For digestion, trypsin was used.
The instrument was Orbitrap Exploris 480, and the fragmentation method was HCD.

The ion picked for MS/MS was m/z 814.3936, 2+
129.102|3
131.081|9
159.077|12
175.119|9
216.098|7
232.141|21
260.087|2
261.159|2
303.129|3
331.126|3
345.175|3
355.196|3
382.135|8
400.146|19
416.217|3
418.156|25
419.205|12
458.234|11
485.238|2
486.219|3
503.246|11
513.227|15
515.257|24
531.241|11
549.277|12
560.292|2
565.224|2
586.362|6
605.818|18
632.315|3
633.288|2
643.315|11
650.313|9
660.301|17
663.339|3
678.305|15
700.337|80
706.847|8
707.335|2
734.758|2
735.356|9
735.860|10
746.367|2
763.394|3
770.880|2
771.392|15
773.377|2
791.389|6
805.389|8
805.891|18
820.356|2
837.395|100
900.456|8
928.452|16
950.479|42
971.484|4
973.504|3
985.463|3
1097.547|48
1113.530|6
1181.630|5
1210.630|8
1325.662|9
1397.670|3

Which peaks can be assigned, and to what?
131.081 a2
159.077 b2
175.119 y1
216.098 b3
232.141 y2
260.087 int GSD
261.159 int IF
303.129 b4
331.126 int AGSD
400.146 b5-H2O
418.156 b5
419.205 y8^2
458.234 y4
503.246 a6
513.227 b6-H2O
515.257 y5
531.241 b6
549.277 y10^2
605.818 y11^2
643.315 y6
650.313 a7
660.301 b7-H2O
663.339 y12^2
678.305 b7
700.337 y7
706.847 y13^2
735.356 y14^2
735.860 y14^2 iso1
763.394 a8
770.880 y15^2
773.377 b8-H2O
791.389 b8
805.389 prec-H2O^2
837.395 y8
900.456 a9
928.452 b9
950.479 y9
985.463 b10
1097.547 y10
1113.530 b11
1210.630 y11
1325.662 y12

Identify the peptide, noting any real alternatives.
SAGSDIFIHGQGPEGR
Estimated probability: 99%
Other candidates: -

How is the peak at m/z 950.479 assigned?
That peak, m/z 950.479, is y9: the last 9 residues (IHGQGPEGR), charge 1+.

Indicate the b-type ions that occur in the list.
b2, b3, b4, b5, b6, b7, b8, b9, b10 and b11.